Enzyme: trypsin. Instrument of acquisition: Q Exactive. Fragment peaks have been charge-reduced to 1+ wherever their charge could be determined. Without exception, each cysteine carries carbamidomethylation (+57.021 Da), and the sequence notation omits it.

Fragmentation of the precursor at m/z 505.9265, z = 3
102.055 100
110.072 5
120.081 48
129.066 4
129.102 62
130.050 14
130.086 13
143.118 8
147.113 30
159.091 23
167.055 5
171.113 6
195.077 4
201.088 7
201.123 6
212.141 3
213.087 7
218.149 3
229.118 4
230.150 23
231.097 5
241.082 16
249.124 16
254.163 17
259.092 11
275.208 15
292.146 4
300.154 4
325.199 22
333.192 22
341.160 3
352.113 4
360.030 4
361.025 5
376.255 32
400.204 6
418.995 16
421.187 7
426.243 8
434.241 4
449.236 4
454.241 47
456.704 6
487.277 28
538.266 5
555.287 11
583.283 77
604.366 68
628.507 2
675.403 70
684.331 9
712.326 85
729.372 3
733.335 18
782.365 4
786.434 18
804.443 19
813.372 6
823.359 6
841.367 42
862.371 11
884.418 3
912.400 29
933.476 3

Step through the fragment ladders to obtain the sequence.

Charge 3+ and m/z 505.9265 put the neutral mass of the precursor at 1514.758 Da.

y ladder as read from the C-terminus, with water plus a proton (19.018) as the base:
y1 147.113: +128.095 = K
y2 275.208: +128.095 = K
y3 376.255: +101.047 = T
y5 604.366: +228.111 = possibly D + L/I, or E + V, or M + P (order not shown)
y6 675.403: +71.037 = A
y7 804.443: +129.040 = E
Subtracting the last y ion from MH+: 711.32 = a gap of unknown composition

b series, N-terminal residue first, counted from a proton (1.007):
b2 254.163: +253.156 = possibly P + R (order not shown)
b3 325.199: +71.036 = A
b4 454.241: +129.042 = E
b5 583.283: +129.042 = E
b6 712.326: +129.043 = E
b7 841.367: +129.041 = E
b8 912.400: +71.033 = A

Partial sequence: <253.156>AEEEEA<228.111>TKK.

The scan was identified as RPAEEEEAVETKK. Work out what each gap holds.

Gap 253.156 -> RP (253.154)
Gap 228.111 -> VE (228.111)
The peptide's calculated mass is 1514.758 Da.

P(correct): 99%
Annotation: {"147.113": "y1 +K", "275.208": "y2 +K", "376.255": "y3 +T", "604.366": "y5 +VE", "675.403": "y6 +A", "804.443": "y7 +E", "254.163": "b2 +RP", "325.199": "b3 +A", "454.241": "b4 +E", "583.283": "b5 +E", "292.146": "b5^2", "712.326": "b6 +E", "841.367": "b7 +E", "421.187": "b7^2", "912.400": "b8 +A", "456.704": "b8^2", "129.102": "y1-H2O", "130.086": "y1-NH3", "786.434": "y7-H2O", "823.359": "b7-H2O", "426.243": "a4", "555.287": "a5", "684.331": "a6", "813.372": "a7", "143.118": "AV-CO internal", "171.113": "AV internal", "201.088": "AE internal", "201.123": "VE-CO internal", "212.141": "TK-H2O internal", "213.087": "ET-H2O internal", "229.118": "VE internal", "230.150": "TK internal", "231.097": "ET internal", "241.082": "EE-H2O internal", "259.092": "EE internal", "300.154": "EAV internal", "102.055": "Imm-E"}